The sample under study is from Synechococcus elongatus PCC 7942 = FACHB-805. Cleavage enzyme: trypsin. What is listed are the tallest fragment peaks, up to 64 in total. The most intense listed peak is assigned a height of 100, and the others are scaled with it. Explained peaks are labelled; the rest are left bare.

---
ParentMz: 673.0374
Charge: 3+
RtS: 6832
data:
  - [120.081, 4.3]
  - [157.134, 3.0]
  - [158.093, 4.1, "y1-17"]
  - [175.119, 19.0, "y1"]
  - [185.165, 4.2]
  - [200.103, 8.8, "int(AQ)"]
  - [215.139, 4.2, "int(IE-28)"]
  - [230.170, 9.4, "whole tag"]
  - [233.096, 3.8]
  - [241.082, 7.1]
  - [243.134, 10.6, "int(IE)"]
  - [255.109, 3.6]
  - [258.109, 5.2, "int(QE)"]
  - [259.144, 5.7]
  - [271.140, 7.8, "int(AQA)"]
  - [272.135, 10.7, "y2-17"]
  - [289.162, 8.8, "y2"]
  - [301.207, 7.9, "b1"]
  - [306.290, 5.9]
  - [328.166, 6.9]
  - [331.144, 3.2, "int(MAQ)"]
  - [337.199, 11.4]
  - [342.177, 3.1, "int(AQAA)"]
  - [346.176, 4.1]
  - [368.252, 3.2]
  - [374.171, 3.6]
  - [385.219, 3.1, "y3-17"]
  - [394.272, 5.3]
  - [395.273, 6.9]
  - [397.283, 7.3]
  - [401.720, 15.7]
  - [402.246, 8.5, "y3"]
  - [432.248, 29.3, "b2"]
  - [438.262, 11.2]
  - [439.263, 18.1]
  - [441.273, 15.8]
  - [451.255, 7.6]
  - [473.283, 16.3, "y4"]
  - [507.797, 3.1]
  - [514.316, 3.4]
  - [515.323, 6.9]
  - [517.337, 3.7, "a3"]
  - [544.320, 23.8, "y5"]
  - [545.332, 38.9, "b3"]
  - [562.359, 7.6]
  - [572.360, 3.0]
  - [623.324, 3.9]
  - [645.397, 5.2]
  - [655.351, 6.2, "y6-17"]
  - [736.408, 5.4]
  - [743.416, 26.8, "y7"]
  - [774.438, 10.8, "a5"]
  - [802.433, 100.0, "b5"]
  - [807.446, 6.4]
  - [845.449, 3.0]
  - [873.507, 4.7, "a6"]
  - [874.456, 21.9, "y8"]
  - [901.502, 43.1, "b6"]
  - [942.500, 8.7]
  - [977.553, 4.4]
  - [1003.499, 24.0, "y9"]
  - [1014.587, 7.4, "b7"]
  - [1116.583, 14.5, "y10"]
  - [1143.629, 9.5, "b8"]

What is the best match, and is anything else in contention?
- (tmt)-AMLQEVIEMAQAAINR (highly likely, 90%)